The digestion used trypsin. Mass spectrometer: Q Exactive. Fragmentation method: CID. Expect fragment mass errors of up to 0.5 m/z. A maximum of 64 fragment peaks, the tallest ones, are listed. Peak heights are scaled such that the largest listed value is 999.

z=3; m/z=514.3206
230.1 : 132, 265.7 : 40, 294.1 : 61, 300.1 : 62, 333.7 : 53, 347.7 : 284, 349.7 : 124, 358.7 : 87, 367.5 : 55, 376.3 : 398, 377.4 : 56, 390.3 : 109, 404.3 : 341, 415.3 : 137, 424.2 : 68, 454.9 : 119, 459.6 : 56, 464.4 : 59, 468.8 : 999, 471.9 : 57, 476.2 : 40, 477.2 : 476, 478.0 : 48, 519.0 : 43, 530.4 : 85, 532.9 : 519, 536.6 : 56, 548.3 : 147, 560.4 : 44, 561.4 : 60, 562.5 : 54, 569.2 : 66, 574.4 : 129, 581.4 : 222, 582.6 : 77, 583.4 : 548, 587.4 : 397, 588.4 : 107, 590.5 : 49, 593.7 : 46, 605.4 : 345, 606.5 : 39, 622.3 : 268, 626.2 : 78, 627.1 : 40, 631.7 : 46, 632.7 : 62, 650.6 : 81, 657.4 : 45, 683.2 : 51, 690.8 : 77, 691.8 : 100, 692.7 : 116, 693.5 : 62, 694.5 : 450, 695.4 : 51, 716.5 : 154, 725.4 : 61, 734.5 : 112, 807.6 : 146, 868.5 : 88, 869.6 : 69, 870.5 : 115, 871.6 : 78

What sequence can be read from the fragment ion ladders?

The 3+ precursor ion, m/z 514.3206, has neutral mass 1539.940 Da.

Series: y; read from: C-terminus; start: water plus a proton (19.018):
y1 376.3: +357.3 = K(+229.16)
y2 477.2: +100.9 = T
y3 548.3: +71.1 = A
y4 605.4: +57.1 = G
y5 734.5: +129.1 = E
Last y ion to whole peptide (MH+): 806.4 = an unassigned stretch

For the b series, read from the N-terminus and start from a proton (1.007):
b(n) 581.4: +580.4 = an unassigned stretch
b(n) 694.5: +113.1 = L/I
b(n) 807.6: +113.1 = L/I

Sequence with mass gaps: [gap 580.4]LLEGATK(+229.16). L = Leu or Ile.

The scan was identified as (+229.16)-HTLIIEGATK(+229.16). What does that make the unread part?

(+229.16)-HTL weighs 580.354, for the gap of 580.4.
The peptide's calculated mass is 1539.939 Da.

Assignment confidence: 99%
Peak annotations:
  347.7 b4++
  376.3 y1
  377.4 y1 isotope
  404.3 b5++
  415.3 y6-H2O++
  468.8 b6++
  477.2 y2
  478.0 y2 isotope
  530.4 y3-H2O
  532.9 b8++
  548.3 y3
  574.4 b9-H2O++
  581.4 b3
  583.4 b9++
  587.4 y4-H2O or y9++
  605.4 y4
  606.5 y4 isotope
  694.5 b4
  695.4 b4 isotope
  716.5 y5-H2O
  734.5 y5
  807.6 b5